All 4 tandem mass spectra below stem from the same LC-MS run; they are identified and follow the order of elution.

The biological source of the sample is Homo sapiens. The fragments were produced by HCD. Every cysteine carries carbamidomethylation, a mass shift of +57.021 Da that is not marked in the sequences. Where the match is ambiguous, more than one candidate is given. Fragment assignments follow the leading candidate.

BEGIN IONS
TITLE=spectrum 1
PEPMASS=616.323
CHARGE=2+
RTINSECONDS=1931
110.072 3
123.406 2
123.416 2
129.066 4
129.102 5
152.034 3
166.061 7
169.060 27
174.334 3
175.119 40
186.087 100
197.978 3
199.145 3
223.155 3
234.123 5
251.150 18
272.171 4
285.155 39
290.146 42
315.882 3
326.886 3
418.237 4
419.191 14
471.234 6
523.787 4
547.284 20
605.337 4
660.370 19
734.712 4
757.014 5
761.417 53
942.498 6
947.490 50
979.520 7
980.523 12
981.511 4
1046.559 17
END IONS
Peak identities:
b2-NH3: 169.060
y1: 175.119
b2: 186.087
b3: 285.155
y2: 290.146
y3: 419.191
b4: 471.234
y8++: 523.787
y4: 547.284
y5: 660.370
y6: 761.417
b8: 942.498
y7: 947.490
y8: 1046.559
Candidate peptides:
- GQVWTLKEDR, high, 99%

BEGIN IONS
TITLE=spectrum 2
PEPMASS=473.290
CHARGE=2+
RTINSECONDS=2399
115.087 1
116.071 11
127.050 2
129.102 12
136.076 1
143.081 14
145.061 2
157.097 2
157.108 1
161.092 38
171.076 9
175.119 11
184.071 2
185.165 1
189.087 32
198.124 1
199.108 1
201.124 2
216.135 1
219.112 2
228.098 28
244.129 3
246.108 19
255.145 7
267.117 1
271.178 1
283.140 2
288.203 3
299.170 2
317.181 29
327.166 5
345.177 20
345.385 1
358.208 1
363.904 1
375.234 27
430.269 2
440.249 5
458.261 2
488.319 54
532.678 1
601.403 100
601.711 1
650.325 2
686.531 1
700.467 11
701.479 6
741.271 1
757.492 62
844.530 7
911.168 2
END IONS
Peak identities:
int. SG-H2O: 127.050
int. GV-CO: 129.102
int. SG: 145.061
int. GV: 157.097
y1-H2O: 157.108
a2: 161.092
b2-H2O: 171.076
y1: 175.119
b2: 189.087
int. LS: 201.124
b3-H2O: 228.098
int. SGV: 244.129
b3: 246.108
y2-NH3: 271.178
y2: 288.203
a4: 317.181
b4-H2O: 327.166
b4: 345.177
y3-NH3: 358.208
y3: 375.234
a5: 430.269
b5-H2O: 440.249
b5: 458.261
y4: 488.319
y5: 601.403
y6: 700.467
y7: 757.492
y8: 844.530
Candidate peptides:
- TSGVILSIR, high, 99%

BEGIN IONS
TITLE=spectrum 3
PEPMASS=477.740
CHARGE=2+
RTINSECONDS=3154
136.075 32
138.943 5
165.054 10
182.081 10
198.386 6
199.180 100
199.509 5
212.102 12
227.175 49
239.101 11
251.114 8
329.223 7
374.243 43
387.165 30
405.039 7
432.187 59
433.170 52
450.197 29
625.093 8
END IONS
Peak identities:
imm. Y: 136.075
y1: 182.081
a2: 199.180
int. PN: 212.102
b2: 227.175
y2: 239.101
b3: 374.243
y4-H2O: 432.187
y4-NH3: 433.170
y4: 450.197
Candidate peptides:
- IIFMPNGY, high, 99%

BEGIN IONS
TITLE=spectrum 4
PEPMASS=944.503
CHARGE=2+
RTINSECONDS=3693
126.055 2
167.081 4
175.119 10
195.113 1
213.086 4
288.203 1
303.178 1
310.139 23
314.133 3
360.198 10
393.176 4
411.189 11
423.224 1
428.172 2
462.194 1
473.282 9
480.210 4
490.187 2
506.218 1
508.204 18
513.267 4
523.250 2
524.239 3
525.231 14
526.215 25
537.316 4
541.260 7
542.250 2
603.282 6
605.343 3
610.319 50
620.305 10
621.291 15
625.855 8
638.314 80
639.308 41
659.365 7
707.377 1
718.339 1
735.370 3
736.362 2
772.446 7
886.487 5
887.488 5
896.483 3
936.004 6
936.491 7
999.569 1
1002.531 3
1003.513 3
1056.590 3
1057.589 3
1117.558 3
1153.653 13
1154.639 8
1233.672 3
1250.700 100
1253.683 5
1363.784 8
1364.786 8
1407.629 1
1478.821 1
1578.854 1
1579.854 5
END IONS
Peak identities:
y1: 175.119
b2: 195.113
int. PD: 213.086
y2: 303.178
b3: 310.139
int. PDT: 314.133
y3: 360.198
b4-H2O: 393.176
b4: 411.189
y4: 473.282
b5-NH3: 508.204
b5: 525.231
int. PDTNL: 541.260
a6: 610.319
b6-H2O: 620.305
b6-NH3: 621.291
y11++: 625.855
b6: 638.314
y5: 659.365
a7: 707.377
b7-NH3: 718.339
b7: 735.370
y6: 772.446
y7: 886.487
y7 isotope: 887.488
precursor-NH3++: 936.004
y8: 999.569
b10: 1002.531
y9: 1056.590
y9 isotope: 1057.589
y10: 1153.653
y11-NH3: 1233.672
y11: 1250.700
y12: 1363.784
y12 isotope: 1364.786
Candidate peptides:
- PPDTNLPPGINLWLGQR, high, 99%